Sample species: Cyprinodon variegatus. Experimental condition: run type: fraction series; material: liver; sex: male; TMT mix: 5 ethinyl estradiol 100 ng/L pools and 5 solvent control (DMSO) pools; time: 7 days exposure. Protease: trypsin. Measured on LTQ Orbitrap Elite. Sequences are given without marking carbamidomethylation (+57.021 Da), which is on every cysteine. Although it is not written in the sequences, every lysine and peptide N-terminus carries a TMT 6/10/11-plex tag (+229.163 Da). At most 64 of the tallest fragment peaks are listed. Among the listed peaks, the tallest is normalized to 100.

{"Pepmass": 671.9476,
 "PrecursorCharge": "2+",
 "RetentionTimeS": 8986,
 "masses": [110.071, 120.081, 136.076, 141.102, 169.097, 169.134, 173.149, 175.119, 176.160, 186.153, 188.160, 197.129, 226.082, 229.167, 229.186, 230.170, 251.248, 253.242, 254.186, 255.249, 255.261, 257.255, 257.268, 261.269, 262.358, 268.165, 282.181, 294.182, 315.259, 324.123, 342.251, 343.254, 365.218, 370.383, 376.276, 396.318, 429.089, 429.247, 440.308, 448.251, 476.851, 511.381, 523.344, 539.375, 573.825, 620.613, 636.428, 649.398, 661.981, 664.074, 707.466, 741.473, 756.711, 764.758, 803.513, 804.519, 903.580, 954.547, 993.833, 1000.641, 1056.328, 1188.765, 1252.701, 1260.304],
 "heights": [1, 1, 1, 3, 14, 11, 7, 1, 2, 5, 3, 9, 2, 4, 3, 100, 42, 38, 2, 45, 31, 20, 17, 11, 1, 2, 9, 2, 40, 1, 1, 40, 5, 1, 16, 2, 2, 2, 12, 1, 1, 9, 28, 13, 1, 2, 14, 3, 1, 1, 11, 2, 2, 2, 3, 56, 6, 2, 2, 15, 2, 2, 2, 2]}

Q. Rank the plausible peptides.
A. LPVPAIFK
Probability correct: 0.99
Other candidates: -

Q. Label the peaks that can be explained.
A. 230.17 tag ion, 804.52 y(5), 315.26 a(1), 343.25 b(1), 523.34 y(2), 376.28 y(1), 1000.64 y(7), 636.43 b(4), 539.38 b(3), 440.31 b(2), 707.47 b(5), 282.18 internal PAI, 511.38 a(3), 903.58 y(6), 365.22 internal PVPA, 429.25 internal PAIF, 294.18 internal PVP, 268.17 internal VPA, 120.08 immonium F

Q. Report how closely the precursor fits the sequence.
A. Calculated m/z: 671.9468; error: +1.2 ppm.

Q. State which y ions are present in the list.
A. y1, y2, y5, y6 and y7.

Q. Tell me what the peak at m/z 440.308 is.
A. Identity of m/z 440.308: b(2) - the first 2 residues (LP), charge 1+.

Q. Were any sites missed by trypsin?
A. No.